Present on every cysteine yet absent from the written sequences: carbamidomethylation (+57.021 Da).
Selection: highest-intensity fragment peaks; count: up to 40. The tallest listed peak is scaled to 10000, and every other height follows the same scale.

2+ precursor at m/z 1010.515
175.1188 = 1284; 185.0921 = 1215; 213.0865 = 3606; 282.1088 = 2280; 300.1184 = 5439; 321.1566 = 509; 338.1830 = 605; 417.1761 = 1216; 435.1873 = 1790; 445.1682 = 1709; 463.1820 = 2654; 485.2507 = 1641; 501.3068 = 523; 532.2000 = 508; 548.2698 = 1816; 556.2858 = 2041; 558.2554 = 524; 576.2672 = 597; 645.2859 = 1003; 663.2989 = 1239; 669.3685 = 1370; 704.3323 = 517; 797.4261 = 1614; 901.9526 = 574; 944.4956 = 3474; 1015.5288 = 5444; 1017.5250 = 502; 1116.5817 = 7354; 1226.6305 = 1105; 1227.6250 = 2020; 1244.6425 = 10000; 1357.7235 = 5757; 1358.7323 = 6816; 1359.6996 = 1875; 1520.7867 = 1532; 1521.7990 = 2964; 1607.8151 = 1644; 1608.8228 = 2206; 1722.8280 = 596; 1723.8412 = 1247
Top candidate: LSPDSYIQTAFQLAFYR, firm, 99%
PTMs: none; Elemental formula: C95H138N22O27; Calculated mass: 2019.0102 Da; Cleavages seen: 14 of 16; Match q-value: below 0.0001; Source protein: Carnitine O-acetyltransferase (MEDL_67264, A0A8S3VE65); Protein positions: 374-390; Organism: Mytilus edulis; Measured neutral mass: 2019.015 Da; Order taken from the database: L1-P3
Interpreted peaks: y10 at 1244.6425, y9 at 1116.5817, y11 M+1 at 1358.7323, y11 at 1357.7235, y8 at 1015.5288, internal SPD at 300.1184, internal PD at 213.0865, y7 at 944.4956, internal PDSY at 463.1820, internal SPD-18 at 282.1088, y13 M+1 at 1608.8228, y4 at 556.2858, y10-17 at 1227.6250, y13 at 1607.8151, y3 at 485.2507, y6 at 797.4261, y12 at 1520.7867, y5 at 669.3685, y1 at 175.1188, b6 at 663.2989, internal SP at 185.0921, y10-18 at 1226.6305, b6-18 at 645.2859, y2 at 338.1830, internal PDSYI at 576.2672, y14 at 1722.8280, y2-17 at 321.1566

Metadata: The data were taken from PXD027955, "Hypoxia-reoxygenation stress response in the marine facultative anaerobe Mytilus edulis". The material is from Mytilus edulis. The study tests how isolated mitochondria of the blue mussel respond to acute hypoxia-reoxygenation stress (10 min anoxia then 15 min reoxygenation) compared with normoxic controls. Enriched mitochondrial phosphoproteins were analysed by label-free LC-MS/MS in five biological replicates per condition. Sample details: material: digestive gland mitochondria; extract: phosphoprotein enrichment; treatment: hypoxia-reoxygenation (10 min anoxia, 15 min reoxygenation). enzyme=trypsin. The peptides were measured on Q Exactive.